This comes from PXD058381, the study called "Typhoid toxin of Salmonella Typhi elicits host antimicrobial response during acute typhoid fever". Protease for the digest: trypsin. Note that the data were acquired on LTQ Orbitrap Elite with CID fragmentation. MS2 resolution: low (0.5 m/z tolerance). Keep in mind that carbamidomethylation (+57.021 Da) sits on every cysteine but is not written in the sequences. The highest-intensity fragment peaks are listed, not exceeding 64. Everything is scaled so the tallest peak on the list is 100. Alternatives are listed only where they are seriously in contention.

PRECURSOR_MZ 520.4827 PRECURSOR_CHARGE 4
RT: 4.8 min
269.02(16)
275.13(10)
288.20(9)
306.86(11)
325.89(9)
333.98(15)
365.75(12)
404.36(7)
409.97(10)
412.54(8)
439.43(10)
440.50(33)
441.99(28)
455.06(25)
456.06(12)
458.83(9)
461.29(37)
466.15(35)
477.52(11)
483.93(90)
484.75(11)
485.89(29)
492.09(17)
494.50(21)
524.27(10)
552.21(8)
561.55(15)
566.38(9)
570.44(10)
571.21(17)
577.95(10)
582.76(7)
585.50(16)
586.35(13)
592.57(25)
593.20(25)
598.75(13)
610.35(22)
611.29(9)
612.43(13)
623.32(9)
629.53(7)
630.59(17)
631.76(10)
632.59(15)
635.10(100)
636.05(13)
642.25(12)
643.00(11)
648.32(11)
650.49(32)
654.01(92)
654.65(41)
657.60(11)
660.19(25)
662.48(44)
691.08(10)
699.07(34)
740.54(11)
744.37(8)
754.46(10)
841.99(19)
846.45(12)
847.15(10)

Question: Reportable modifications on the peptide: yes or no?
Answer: No modifications to list.

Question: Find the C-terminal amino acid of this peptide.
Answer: Threonine (T).

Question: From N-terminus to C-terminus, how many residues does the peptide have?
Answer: It contains 20 residues.

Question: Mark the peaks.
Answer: 585.50: y(11)²⁺; 662.48: y(13)²⁺ +PG; 691.08: y(14)²⁺ +G; 269.02: b(2) +MH; 455.06: b(4) +EG; 699.07: b(6) +DE; 524.27: b(10)²⁺; 483.93: b(13)³⁺ +HHK; 635.10: b(18)³⁺; 654.01: b(19)³⁺ +G; 552.21: b(5)-H2O

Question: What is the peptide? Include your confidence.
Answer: MHEGDEGPGHHHKPGLGEGT (prob. 99%)

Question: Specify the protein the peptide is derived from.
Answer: Protein S100-A9 (S100A9, P06702), residues 94 to 113.

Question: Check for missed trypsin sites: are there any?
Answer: Missed cleavages: none.